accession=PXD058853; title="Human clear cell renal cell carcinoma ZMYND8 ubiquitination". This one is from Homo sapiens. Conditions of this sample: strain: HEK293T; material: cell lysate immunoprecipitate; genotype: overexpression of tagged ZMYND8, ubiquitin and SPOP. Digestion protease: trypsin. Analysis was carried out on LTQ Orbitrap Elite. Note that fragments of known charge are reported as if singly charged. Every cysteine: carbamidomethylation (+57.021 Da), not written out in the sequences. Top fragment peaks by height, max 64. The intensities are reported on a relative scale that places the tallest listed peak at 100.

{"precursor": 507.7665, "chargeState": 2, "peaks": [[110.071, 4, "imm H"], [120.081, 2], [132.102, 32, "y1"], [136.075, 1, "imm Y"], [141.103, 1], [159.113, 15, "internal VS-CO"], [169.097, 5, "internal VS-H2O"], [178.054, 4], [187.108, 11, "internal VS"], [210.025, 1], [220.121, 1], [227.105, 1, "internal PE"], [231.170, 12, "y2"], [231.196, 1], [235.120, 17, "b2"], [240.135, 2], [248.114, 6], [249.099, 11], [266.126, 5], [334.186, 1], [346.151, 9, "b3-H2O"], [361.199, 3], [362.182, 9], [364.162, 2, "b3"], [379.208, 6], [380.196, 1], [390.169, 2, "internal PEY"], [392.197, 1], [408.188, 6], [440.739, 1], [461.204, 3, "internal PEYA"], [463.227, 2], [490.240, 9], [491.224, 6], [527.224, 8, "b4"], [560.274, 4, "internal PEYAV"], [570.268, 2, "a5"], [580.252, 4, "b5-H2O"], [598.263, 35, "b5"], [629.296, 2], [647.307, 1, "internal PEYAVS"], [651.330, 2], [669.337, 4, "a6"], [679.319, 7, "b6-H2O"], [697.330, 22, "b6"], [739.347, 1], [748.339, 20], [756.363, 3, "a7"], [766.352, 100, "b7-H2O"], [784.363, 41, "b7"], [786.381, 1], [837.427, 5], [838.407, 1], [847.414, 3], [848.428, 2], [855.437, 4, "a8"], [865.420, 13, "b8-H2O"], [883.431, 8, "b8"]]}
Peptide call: HPEYAVSVL
Conf.: 0.99
Modifications: none
Elemental formula: C47H71N11O14
Monoisotopic mass: 1013.5182 Da
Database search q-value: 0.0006